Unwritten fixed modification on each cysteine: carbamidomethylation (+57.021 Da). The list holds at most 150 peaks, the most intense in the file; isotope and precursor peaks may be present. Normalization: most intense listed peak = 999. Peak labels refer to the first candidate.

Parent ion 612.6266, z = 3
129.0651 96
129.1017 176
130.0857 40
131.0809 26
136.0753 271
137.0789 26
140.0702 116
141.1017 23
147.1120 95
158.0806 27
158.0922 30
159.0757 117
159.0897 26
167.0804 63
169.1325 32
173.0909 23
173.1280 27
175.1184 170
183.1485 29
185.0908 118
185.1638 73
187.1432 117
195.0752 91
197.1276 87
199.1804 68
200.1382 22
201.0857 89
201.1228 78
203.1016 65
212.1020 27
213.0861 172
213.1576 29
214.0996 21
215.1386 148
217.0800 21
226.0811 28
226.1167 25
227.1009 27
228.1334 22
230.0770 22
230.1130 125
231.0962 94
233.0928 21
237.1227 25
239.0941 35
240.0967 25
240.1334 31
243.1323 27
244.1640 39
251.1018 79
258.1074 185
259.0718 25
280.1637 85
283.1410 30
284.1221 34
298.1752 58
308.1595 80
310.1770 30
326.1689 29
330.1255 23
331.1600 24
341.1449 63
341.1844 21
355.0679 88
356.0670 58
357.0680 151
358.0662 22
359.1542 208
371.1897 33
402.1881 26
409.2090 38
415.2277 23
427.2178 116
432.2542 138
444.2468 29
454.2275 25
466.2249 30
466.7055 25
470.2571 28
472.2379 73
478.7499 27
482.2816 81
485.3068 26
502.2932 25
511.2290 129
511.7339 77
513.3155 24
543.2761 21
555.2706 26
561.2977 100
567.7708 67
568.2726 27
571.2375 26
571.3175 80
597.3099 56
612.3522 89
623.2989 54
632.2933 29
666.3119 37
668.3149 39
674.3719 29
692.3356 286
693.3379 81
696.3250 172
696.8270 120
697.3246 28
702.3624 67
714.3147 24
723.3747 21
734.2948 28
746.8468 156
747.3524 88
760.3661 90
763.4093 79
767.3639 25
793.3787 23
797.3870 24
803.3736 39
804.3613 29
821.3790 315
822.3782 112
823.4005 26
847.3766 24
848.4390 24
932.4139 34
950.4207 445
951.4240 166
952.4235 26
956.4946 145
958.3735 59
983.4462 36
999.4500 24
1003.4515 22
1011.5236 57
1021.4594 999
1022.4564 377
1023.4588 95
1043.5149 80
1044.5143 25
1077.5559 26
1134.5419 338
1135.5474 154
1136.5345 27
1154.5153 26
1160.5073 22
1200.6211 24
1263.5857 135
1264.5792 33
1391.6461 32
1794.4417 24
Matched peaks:
  175.12 y1
  432.25 y3
  561.30 y4
  692.34 y5
  821.38 y6
  950.42 y7
  1021.46 y8
  511.23 y8++
  1134.54 y9
  567.77 y9++
  1263.59 y10
  632.29 y10++
  1391.65 y12
  696.33 y12++
  746.85 y13++
  231.10 b2
  158.09 y1-NH3
  415.23 y3-NH3
  803.37 y6-H2O
  804.36 y6-NH3
  402.19 y6-H2O++
  932.41 y7-H2O
  466.71 y7-H2O++
  1003.45 y8-H2O
  213.09 b2-H2O
  326.17 b3-H2O
  427.22 b4-H2O
  555.27 b6-H2O
  203.10 a2
  129.07 int GA
  131.08 int TG-CO
  159.08 int TG
  173.09 int AE-CO
  187.14 int TI-CO
  197.13 int TI-H2O
  201.09 int AE
  212.10 int TGA-H2O
  215.14 int TI
  230.11 int TGA
  240.10 int GAE-H2O
  243.13 int EI
  258.11 int GAE
  330.13 int AEE
  359.15 int TGAE
  371.19 int GAEI
  511.73 y8++ M+1
  568.27 y9++ M+1
  693.34 y5 M+1
  696.83 y12++ M+1
  697.32 y12++ M+2
  747.35 y13++ M+1
  822.38 y6 M+1
  951.42 y7 M+1
  952.42 y7 M+2
  1022.46 y8 M+1
  1023.46 y8 M+2
  1135.55 y9 M+1
  1264.58 y10 M+1
Proposed sequence: ETITGAEIAEEMEKER [very high, 99%]
Formula: C75H126N20O31S
Theoretical neutral mass: 1834.8619 Da
Intensity explained: 61%
Bonds covered: 12 of 15

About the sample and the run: The sample was prepared from Mytilus edulis. Sample conditions: material: digestive gland mitochondria; extract: phosphoprotein enrichment; treatment: normoxic control. The enzyme used for digestion was trypsin. Which instrument? Q Exactive.